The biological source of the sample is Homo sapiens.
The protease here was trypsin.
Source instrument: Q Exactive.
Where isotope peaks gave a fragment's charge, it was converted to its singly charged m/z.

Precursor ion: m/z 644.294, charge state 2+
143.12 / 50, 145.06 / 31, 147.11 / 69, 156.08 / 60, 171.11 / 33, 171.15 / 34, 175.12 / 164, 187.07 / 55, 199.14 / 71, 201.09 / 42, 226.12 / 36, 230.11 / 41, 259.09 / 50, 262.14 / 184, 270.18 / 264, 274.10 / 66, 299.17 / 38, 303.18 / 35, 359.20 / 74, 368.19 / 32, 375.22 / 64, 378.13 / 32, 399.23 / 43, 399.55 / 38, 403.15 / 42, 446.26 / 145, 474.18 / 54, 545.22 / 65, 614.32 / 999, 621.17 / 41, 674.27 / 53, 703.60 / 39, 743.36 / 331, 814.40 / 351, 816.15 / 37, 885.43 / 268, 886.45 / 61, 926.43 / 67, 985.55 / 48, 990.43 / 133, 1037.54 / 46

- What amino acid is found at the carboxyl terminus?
  Arginine, symbol R.

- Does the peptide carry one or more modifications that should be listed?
  None.

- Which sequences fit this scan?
  SGEEAAEPSAPSR
Confidence: firm, 99%
Alternative assignments: none in contention

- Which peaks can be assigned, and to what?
  175.12 y1 +R
359.20 y3 +PS
614.32 y6 +PSA
743.36 y7 +E
814.40 y8 +A
885.43 y9 +A
145.06 b2 +SG
274.10 b3 +E
403.15 b4 +E
474.18 b5 +A
545.22 b6 +A
674.27 b7 +E
187.07 internal GE
201.09 internal EA
259.09 internal EE

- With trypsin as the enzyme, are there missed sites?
  No.

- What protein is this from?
  Nuclear factor NF-kappa-B p100 subunit (NFKB2, Q00653), residues 416 to 428.

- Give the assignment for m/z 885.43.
  The ion at m/z 885.43 is y9, corresponding to the last 9 residues (AAEPSAPSR), charge 1+.